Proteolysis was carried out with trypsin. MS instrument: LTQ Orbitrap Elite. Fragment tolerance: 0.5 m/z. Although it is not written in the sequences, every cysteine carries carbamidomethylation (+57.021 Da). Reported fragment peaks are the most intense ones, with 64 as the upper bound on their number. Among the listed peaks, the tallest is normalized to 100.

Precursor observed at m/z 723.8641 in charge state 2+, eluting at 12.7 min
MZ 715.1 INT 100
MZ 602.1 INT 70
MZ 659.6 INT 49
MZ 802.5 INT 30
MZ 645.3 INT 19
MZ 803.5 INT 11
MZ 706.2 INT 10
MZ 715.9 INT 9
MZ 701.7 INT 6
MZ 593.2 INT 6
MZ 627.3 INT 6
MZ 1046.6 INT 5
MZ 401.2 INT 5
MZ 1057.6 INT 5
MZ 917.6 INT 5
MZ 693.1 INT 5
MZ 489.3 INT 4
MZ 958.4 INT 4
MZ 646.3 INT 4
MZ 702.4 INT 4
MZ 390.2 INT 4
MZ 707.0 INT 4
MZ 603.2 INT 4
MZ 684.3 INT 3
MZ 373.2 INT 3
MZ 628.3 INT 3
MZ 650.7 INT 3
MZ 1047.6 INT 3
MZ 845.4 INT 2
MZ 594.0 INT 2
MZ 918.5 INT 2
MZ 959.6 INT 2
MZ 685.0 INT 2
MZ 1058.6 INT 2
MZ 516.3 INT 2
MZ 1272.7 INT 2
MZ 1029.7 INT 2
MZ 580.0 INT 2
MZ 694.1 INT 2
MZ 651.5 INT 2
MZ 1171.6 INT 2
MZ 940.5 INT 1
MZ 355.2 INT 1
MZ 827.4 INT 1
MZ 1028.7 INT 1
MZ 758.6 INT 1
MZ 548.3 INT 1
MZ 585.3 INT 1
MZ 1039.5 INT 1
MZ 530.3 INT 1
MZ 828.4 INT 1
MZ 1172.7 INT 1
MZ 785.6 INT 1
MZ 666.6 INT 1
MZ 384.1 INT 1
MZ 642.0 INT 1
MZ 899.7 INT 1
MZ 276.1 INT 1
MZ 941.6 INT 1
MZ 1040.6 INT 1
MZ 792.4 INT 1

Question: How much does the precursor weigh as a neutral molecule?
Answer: 1445.714 Da [(m/z − 1.00728) × 2].

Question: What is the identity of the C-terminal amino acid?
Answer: Arginine [R].

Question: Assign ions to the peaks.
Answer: y(3) at 390.2, y(4) at 489.3, y(7) at 802.5, y(8) at 917.6, y(9) at 1046.6, y(10)++ at 602.1, y(11)++ at 659.6, b(3) at 401.2, b(5) at 645.3, b(7) at 845.4, b(8) at 958.4, b(9) at 1057.6, b(10) at 1171.6, b(11) at 1272.7, b(5)-H2O at 627.3, prec-H2O++ at 715.1, b(5) iso1 at 646.3, y(7) iso1 at 803.5, y(8) iso1 at 918.5, b(8) iso1 at 959.6, y(9) iso1 at 1047.6, b(9) iso1 at 1058.6, b(10) iso1 at 1172.7

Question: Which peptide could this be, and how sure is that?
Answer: EDREDTVLVNTR (prob. 0.99)

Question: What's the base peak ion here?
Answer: Ion: prec-H2O++. m/z: 715.1. Corresponds to the whole peptide after loss of water.

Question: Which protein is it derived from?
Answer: RNA-binding protein, putative (Tb10.406.0050, Q389P7), residues 260 to 271.

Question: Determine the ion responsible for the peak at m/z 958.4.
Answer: m/z 958.4 represents b(8), namely the first 8 residues (EDREDTVL), charge 1+.